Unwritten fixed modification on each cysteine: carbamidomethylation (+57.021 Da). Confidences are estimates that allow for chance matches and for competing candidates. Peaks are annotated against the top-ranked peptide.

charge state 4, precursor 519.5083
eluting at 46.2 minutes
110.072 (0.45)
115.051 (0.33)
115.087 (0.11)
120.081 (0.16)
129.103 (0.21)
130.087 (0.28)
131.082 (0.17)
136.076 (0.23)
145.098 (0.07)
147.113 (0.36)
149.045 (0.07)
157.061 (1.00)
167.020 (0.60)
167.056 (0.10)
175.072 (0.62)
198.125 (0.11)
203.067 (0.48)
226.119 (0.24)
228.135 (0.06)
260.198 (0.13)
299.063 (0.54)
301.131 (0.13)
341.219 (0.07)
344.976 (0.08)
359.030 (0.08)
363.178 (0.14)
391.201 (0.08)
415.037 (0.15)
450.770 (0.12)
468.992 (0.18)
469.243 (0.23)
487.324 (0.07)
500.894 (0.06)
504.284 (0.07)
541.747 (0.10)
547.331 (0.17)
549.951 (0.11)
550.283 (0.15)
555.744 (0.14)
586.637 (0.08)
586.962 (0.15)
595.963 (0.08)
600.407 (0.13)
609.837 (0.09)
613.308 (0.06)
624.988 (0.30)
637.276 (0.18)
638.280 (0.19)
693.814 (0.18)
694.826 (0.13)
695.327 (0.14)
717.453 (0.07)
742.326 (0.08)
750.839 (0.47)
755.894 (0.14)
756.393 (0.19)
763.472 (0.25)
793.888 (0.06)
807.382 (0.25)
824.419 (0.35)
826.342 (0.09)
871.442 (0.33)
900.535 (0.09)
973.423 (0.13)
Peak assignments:
147.11: y1
260.20: y2
487.32: y4
600.41: y5
763.47: y6
900.54: y7
450.77: y7++
609.84: y10++
755.89: y12++
824.42: y13++
549.95: y13+++
624.99: y15+++
468.99: y15++++
203.07: b2
129.10: y1-H2O
130.09: y1-NH3
175.07: a2
341.22: internal-INL
363.18: internal-PQH
391.20: internal-YIN
504.28: internal-YINL
110.07: immonium H
120.08: immonium F
136.08: immonium Y
469.24: y15++++ isotope
550.28: y13+++ isotope
756.39: y12++ isotope
Proposed peptide: SDPQHYEGNFHYINLIK
ID confidence: 99%
PTMs: none; Chemical formula: C95H135N25O28; Monoisotopic mass: 2073.9908 Da; Share of listed intensity explained: 45%; Bonds covered: 10 of 16; Source protein: Renin (REN, P00797); Position in protein: 247-263; Protein's organism: Homo sapiens; Order taken from the database: S1-D2, P3-Q4, Y6-E7, G8-F10, N14-L15

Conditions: Sample source (organism): Homo sapiens. Fragmentation was carried out by HCD.